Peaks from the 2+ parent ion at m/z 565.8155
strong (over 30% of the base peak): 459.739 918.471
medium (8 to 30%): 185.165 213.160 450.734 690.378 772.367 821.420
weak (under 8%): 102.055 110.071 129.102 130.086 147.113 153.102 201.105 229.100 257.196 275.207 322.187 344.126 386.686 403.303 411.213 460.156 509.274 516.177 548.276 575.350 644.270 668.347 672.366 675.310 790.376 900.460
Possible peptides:
  IVPMDGDKKK (prob. 99%)
PTMs: none | Molecular formula: C49H87N13O15S | Mass error: -0.1 ppm | Intensity explained: 90% | Backbone bonds with an ion: 8 of 9 | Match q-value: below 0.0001 | Source protein: GreA/GreB family elongation factor (Amuc_0531, B2UNZ9) | Protein positions: 595-604 | Residues whose order the peaks leave open: G6-D7
Ion assignments: y(1)-18 129.102, y(1)-17 130.086, y(1) 147.113, a(2) 185.165, internal PM-28 201.105, b(2) 213.160, internal PM 229.100, y(2)-18 257.196, y(2) 275.207, internal PMD 344.126, y(3) 403.303, y(7)^2 411.213, y(8)-18^2 450.734, y(8)^2 459.739, y(9)^2 509.274, internal PMDGD 516.177, y(5) 575.350, internal PMDGDK 644.270, y(6)-18 672.366, y(6) 690.378, y(7) 821.420, y(8)-18 900.460, y(8) 918.471

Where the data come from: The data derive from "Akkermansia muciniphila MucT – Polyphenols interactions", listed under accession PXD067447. The sample analysed here came from Akkermansia muciniphila ATCC BAA-835. Conditions of this sample: strain: MucT (ATCC BAA-835); material: cells; medium: basal medium; treatment: vehicle control; time: 21 h. Digestion was done with trypsin. Fragment spectra were generated by HCD and measured on Orbitrap Exploris 480.